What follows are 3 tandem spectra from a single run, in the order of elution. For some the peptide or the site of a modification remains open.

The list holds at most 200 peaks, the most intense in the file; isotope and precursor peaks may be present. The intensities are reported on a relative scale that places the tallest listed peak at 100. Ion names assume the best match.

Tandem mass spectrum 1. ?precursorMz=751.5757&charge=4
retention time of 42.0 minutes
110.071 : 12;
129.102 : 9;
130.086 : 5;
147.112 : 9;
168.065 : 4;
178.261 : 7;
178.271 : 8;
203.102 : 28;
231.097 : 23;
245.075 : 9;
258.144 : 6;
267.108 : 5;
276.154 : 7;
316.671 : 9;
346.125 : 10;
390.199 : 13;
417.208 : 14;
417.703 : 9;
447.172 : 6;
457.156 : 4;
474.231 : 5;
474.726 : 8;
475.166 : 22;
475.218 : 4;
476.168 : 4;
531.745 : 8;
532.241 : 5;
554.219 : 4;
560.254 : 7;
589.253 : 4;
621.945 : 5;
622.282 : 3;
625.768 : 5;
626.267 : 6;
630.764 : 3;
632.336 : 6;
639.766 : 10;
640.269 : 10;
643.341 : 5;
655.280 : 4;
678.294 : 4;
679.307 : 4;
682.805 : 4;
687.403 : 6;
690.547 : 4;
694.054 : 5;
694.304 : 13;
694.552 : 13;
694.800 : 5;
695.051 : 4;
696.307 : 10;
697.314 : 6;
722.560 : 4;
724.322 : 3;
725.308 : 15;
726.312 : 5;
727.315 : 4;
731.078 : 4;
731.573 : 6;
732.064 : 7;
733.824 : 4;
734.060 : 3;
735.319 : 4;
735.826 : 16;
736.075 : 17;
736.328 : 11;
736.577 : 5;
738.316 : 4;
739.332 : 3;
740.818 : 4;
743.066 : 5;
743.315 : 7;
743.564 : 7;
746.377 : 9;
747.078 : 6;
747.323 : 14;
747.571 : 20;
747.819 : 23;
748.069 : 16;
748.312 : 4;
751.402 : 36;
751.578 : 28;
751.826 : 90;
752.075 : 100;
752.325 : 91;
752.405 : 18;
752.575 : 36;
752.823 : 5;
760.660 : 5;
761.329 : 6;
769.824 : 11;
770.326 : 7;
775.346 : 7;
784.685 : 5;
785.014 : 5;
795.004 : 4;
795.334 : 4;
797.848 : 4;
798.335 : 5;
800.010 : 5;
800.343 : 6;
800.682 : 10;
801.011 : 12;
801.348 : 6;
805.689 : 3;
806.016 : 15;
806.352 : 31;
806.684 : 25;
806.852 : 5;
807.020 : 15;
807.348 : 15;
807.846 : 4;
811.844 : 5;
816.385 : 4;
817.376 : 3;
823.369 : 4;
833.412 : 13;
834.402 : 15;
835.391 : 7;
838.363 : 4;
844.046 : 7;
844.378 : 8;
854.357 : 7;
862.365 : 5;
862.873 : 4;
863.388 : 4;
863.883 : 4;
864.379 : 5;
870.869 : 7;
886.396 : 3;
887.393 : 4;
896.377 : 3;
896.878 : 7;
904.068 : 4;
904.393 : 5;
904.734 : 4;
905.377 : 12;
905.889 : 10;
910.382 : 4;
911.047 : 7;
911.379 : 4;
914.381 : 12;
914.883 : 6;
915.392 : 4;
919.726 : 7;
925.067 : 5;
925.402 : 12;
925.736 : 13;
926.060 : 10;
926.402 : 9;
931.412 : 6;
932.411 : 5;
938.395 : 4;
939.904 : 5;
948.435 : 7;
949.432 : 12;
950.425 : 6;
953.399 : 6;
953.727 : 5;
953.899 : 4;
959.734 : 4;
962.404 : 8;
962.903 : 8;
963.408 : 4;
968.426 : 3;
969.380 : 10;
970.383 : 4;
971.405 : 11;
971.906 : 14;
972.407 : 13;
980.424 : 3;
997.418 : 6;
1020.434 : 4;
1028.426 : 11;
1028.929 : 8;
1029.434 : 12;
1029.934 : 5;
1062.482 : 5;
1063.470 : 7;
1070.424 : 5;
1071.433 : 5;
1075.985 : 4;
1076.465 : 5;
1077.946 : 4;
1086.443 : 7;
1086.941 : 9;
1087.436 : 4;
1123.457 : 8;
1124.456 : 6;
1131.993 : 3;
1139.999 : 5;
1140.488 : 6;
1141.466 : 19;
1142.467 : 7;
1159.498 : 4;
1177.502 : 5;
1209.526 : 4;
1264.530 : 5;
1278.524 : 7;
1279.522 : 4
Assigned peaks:
y1 147.112
y2 276.154
y3 390.199
y5 632.336
y5(2+) 316.671
y6 746.377
y7 833.412
y7(2+) 417.208
y8 948.435
y8(2+) 474.726
y9 1062.482
y9(2+) 531.745
y12(2+) 682.805
y15(2+) 863.388
y20(2+) 1139.999
y21(3+) 806.016
y24(3+) 925.067
y24(4+) 694.054
y25(4+) 726.312
b2 231.097
b3 346.125
b4 475.166
b6 725.308
b7 854.357
b8 969.380
b9 1070.424
b10 1141.466
b11 1278.524
b11(2+) 639.766
b12(2+) 696.307
b13(2+) 769.824
b15(2+) 870.869
b16(2+) 914.381
b17(2+) 971.405
b18(2+) 1028.426
y1-18 129.102
y1-17 130.086
y2-18 258.144
y7-17 816.385
y8-17 931.412
y10-17 1159.498
y13-18(2+) 724.322
y14-18(2+) 797.848
y14-17(2+) 798.335
b4-18 457.156
b10-18 1123.457
b11-18(2+) 630.764
b16-18(2+) 905.377
b17-18(2+) 962.404
a2 203.102
a4 447.172
a6 697.314
parent-18(4+) 747.078
parent-17(4+) 747.323
parent(4+) 751.578
ED internal 245.075
HE internal 267.108
imm. H 110.071
b4 M+1 476.168
y9(2+) M+1 532.241
b11(2+) M+1 640.269
y24(4+) M+1 694.304
y24(4+) M+2 694.552
y24(4+) M+3 694.800
parent-17(4+) M+1 747.571
parent-17(4+) M+2 747.819
parent-17(4+) M+3 748.069
parent(4+) M+1 751.826
parent(4+) M+2 752.075
parent(4+) M+3 752.325
b13(2+) M+1 770.326
y21(3+) M+1 806.352
y21(3+) M+2 806.684
y21(3+) M+3 807.020
y15(2+) M+1 863.883
y15(2+) M+2 864.379
b16(2+) M+1 914.883
b16(2+) M+2 915.392
y24(3+) M+1 925.402
y24(3+) M+2 925.736
y8-17 M+1 932.411
b17-18(2+) M+1 962.903
b17-18(2+) M+2 963.408
b8 M+1 970.383
b17(2+) M+1 971.906
b17(2+) M+2 972.407
b18(2+) M+1 1028.929
b18(2+) M+2 1029.434
b18(2+) M+3 1029.934
b9 M+1 1071.433
b10-18 M+1 1124.456
b10 M+1 1142.467
b11 M+1 1279.522
Leading candidate: TEDEIHEDTAHLM(ox)TTSNNN(deam)SNNKNEK
Posterior probability: 0.80
Other contenders: TEDEIHEDTAHLM(ox)TTSNNNSN(deam)NKNEK (confidence 0.15)
Organism: Saccharomyces cerevisiae

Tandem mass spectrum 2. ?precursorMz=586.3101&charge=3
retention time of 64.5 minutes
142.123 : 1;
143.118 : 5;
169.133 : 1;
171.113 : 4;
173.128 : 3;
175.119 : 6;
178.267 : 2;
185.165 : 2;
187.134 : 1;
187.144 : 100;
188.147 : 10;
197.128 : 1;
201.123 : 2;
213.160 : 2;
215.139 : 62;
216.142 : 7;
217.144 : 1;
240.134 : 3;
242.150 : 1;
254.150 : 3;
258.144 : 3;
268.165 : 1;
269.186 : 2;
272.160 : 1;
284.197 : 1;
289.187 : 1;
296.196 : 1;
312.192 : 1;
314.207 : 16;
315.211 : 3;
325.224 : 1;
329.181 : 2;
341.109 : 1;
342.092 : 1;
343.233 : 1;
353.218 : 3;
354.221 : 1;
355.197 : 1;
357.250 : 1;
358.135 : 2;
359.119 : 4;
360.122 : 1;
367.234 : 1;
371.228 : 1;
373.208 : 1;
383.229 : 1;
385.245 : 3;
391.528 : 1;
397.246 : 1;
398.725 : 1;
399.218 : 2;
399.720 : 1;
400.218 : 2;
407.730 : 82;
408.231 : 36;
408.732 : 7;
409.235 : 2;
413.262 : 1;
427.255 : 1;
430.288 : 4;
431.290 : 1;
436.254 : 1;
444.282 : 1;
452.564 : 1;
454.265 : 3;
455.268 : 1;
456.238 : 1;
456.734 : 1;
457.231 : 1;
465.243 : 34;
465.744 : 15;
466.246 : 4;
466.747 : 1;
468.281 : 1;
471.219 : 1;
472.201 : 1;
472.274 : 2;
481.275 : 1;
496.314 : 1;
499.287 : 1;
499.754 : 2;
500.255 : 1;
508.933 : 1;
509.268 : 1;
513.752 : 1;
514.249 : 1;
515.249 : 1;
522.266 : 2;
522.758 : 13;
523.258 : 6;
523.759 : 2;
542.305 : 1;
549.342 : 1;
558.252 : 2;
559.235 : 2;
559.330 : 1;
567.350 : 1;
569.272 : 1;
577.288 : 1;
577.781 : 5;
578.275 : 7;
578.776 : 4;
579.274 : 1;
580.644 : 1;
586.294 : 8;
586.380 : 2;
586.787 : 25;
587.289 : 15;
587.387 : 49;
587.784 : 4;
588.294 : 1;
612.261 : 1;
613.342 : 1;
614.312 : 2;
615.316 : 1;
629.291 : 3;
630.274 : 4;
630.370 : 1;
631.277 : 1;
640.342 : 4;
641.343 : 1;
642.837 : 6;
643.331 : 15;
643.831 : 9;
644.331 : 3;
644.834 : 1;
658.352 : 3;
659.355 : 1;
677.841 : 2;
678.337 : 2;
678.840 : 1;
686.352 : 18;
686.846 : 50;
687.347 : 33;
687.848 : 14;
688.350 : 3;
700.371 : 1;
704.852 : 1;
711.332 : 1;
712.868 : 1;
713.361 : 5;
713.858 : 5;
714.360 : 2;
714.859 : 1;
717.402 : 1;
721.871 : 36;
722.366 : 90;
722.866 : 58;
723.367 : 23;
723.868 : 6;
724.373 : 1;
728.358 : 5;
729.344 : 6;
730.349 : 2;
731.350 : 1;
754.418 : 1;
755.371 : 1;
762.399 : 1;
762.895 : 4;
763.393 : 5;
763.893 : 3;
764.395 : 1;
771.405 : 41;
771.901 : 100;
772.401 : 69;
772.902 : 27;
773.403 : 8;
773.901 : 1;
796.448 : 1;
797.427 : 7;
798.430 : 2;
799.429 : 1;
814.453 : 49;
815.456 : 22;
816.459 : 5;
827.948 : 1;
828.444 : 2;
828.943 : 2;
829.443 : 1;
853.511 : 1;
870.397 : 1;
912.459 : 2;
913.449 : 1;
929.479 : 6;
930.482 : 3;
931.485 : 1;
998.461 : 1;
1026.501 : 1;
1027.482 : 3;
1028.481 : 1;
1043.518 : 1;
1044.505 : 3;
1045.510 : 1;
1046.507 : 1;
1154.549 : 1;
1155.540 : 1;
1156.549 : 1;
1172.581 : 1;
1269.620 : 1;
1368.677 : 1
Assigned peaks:
y1 175.119
y3 430.288
y4 559.330
y5 630.370
y6 717.402
y7 814.453
y7(2+) 407.730
y8 929.479
y8(2+) 465.243
y9 1044.505
y9(2+) 522.758
y11(2+) 643.331
y12(2+) 686.846
y13(2+) 722.366
y14(2+) 771.901
b2 215.139
b3 314.207
b4 385.245
b5 472.274
b8 828.444
y3-17 413.262
y4-17 542.305
y5-17 613.342
y6-17 700.371
y7-18 796.448
y7-17 797.427
y7-18(2+) 398.725
y7-17(2+) 399.218
y8-17 912.459
y8-18(2+) 456.238
y8-17(2+) 456.734
y9-18 1026.501
y9-17 1027.482
y9-18(2+) 513.752
y10-18 1154.549
y10-17 1155.540
y10-18(2+) 577.781
y10-17(2+) 578.275
y12-18(2+) 677.841
y13-18(2+) 713.361
y14-18(2+) 762.895
b2-18 197.128
b3-18 296.196
b4-18 367.234
b5-18 454.265
b6-18 567.350
a2 187.144
a4 357.250
a5 444.282
VA-28 internal 143.118
VA internal 171.113
SI-28 internal 173.128
LV-28 internal 185.165
SI internal 201.123
LV internal 213.160
VAS-18 internal 240.134
IQ internal 242.150
ASI-18 internal 254.150
VAS internal 258.144
ASI internal 272.160
LVA internal 284.197
SIQ internal 329.181
QN(deam)D internal 359.119
LVAS internal 371.228
ASIQ internal 400.218
IQN(deam)D internal 472.201
PSAEVR internal 640.342
a2 M+1 188.147
b2 M+1 216.142
b2 M+2 217.144
b3 M+1 315.211
QN(deam)D internal M+1 360.122
y7-17(2+) M+1 399.720
y7(2+) M+1 408.231
y7(2+) M+2 408.732
y7(2+) M+3 409.235
y3 M+1 431.290
b5-18 M+1 455.268
y8(2+) M+1 465.744
y8(2+) M+2 466.246
y8(2+) M+3 466.747
y9-18(2+) M+1 514.249
y9(2+) M+1 523.258
y9(2+) M+2 523.759
y10-17(2+) M+1 578.776
y10-17(2+) M+2 579.274
PSAEVR internal M+1 641.343
y11(2+) M+1 643.831
y11(2+) M+2 644.331
y11(2+) M+3 644.834
y12-18(2+) M+1 678.337
y12-18(2+) M+2 678.840
y12(2+) M+1 687.347
y12(2+) M+2 687.848
y12(2+) M+3 688.350
y13-18(2+) M+1 713.858
y13-18(2+) M+2 714.360
y13-18(2+) M+3 714.859
y13(2+) M+1 722.866
y13(2+) M+2 723.367
y13(2+) M+3 723.868
y14-18(2+) M+1 763.393
y14-18(2+) M+2 763.893
y14-18(2+) M+3 764.395
y14(2+) M+1 772.401
y14(2+) M+2 772.902
y14(2+) M+3 773.403
y7-17 M+1 798.430
y7-17 M+2 799.429
y7 M+1 815.456
y7 M+2 816.459
b8 M+1 829.443
y8 M+1 930.482
y8 M+2 931.485
y9-17 M+1 1028.481
y9 M+1 1045.510
y9 M+2 1046.507
y10-17 M+1 1156.549
Leading candidate: TLVASIQN(deam)DPSAEVRR
Posterior probability: 0.99
Other contenders: none in contention
Calculated mass: 1755.9115 Da
Precursor mass error: -1.7 ppm
Bonds covered: 12 of 15
Organism: Saccharomyces cerevisiae
Order taken from the database: T1-L2, I6-Q7, V14-R15

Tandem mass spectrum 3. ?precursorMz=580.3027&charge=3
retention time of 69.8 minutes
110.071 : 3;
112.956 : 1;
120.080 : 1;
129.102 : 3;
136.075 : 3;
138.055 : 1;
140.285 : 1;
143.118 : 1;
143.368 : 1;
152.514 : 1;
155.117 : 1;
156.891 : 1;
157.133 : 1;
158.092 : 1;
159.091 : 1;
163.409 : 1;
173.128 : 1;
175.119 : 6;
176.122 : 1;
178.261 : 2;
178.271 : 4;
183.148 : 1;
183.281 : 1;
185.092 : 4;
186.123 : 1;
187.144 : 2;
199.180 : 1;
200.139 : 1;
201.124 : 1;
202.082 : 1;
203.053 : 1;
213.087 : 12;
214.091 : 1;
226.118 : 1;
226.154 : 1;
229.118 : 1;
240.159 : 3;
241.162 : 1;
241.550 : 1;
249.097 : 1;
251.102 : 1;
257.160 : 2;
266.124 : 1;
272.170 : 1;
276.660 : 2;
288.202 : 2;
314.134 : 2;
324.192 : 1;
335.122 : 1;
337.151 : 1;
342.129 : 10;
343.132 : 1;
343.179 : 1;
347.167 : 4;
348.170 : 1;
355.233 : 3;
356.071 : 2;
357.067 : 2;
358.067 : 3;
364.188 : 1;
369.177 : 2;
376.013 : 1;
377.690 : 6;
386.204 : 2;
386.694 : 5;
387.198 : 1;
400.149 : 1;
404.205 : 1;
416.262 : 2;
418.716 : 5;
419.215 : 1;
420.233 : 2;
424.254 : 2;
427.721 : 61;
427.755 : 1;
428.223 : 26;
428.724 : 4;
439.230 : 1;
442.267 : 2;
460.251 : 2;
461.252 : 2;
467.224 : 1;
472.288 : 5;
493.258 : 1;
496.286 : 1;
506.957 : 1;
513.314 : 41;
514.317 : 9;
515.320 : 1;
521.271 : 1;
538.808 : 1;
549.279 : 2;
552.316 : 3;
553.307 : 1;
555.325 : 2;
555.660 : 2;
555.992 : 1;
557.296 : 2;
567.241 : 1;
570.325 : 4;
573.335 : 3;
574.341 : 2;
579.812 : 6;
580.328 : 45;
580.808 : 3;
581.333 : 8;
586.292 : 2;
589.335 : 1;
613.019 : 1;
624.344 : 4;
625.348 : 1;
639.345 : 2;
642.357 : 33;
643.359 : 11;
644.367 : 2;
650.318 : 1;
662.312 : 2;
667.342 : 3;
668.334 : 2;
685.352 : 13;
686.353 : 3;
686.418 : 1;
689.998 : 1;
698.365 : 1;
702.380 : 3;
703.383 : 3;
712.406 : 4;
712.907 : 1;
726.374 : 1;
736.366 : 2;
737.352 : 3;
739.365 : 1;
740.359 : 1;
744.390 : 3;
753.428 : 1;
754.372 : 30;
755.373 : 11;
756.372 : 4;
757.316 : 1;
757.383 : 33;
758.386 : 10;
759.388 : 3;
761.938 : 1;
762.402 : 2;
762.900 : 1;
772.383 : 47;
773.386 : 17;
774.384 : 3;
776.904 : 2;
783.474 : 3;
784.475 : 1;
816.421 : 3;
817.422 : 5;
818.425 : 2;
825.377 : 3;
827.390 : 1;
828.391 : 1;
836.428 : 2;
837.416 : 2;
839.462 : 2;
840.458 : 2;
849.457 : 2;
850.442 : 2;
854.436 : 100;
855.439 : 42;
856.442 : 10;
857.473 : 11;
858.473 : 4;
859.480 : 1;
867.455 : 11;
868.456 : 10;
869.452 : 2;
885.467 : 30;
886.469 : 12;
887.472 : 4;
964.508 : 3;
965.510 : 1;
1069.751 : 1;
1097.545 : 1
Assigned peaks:
y1 175.119
y2 288.202
y3 416.262
y4 513.314
y4(2+) 257.160
y5 642.357
y6 757.383
y7 854.436
y7(2+) 427.721
b1 155.117
b3 355.233
b4 442.267
b5 570.325
b6 685.352
b6(2+) 343.179
b7 772.383
b7(2+) 386.694
b8 885.467
b10 1097.545
b10(2+) 549.279
y1-17 158.092
y4-17 496.286
y5-18 624.344
y6-17 740.359
y7-18 836.428
y7-17 837.416
y7-18(2+) 418.716
b4-18 424.254
b5-18 552.316
b5-18(2+) 276.660
b6-18 667.342
b7-18 754.372
b7-18(2+) 377.690
b8-18 867.455
b9-18 964.508
a7 744.390
a8 857.473
SL-28 internal 173.128
PD-28 internal 185.092
SL internal 201.124
PD internal 213.087
PQ internal 226.118
PDE internal 342.129
PDEPQ internal 567.241
y1 M+1 176.122
PD internal M+1 214.091
PDE internal M+1 343.132
b7(2+) M+1 387.198
y7-18(2+) M+1 419.215
y7(2+) M+1 428.223
y7(2+) M+2 428.724
y4 M+1 514.317
y4 M+2 515.320
y5-18 M+1 625.348
y5 M+1 643.359
y5 M+2 644.367
b6 M+1 686.353
b7-18 M+1 755.373
b7-18 M+2 756.372
y6 M+1 758.386
y6 M+2 759.388
b7 M+1 773.386
b7 M+2 774.384
y7 M+1 855.439
y7 M+2 856.442
a8 M+1 858.473
a8 M+2 859.480
b8-18 M+1 868.456
b8-18 M+2 869.452
b8 M+1 886.469
b8 M+2 887.472
b9-18 M+1 965.510
Leading candidate: (+26)-KSLSQDSIPDEPQLR
Posterior probability: 0.50
Other contenders: none in contention

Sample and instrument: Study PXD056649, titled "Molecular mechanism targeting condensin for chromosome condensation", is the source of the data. Sample source (organism): Saccharomyces cerevisiae. Crosslinking mass spectrometry of recombinant budding yeast proteins to map how the shugoshin Sgo1 binds the condensin subunit Ycg1. Full-length Sgo1 with the condensin holo-complex, and an Sgo1 fragment (350-590) with a Ycg1-Brn1 subcomplex, were crosslinked with BS3 or EDC and the crosslinked bands were digested and analysed. Sample conditions: material: recombinant Sgo1 (350-590) with Ycg1 (6-932, delta 499-555)-Brn1 (384-529); treatment: BS3 crosslinking; extract: gel band, trypsin digest. The enzyme used for digestion was trypsin. Measured on Orbitrap Fusion Lumos.